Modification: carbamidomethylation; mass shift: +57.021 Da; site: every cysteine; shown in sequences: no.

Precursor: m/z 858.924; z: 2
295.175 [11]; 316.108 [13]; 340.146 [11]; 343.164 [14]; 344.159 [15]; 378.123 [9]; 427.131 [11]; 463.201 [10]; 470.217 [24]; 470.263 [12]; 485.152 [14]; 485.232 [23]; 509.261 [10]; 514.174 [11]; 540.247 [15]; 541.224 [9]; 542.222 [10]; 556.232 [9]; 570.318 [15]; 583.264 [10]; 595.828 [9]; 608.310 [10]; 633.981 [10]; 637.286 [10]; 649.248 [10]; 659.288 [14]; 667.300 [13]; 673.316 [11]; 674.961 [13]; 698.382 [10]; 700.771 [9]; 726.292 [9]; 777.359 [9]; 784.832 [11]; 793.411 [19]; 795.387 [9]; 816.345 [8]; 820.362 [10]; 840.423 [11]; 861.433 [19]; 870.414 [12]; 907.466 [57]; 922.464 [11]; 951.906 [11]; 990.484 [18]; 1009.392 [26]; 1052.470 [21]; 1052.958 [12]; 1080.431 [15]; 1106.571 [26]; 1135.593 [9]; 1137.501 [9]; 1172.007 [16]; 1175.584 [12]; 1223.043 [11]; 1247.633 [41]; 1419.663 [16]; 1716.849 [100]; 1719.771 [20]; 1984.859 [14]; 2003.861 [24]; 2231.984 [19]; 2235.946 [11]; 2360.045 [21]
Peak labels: 793.411 (y7), 922.464 (y8 +E), 1247.633 (y11 +PID), 1419.663 (y13 +GD), 470.217 (b5), 795.387 (b8 +PID), 673.316 (y12-NH3^2), 777.359 (b8-H2O)
Possible peptides:
  PTVGDPIDEYTTVPGR (confidence 80%)
Observed mass: 1715.833 Da

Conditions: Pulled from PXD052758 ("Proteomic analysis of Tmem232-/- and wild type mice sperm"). Source species: Mus musculus. Proteins were digested with trypsin. Acquired on timsTOF Pro. Fragment m/z values are singly charged equivalents where a charge could be assigned, and as recorded otherwise.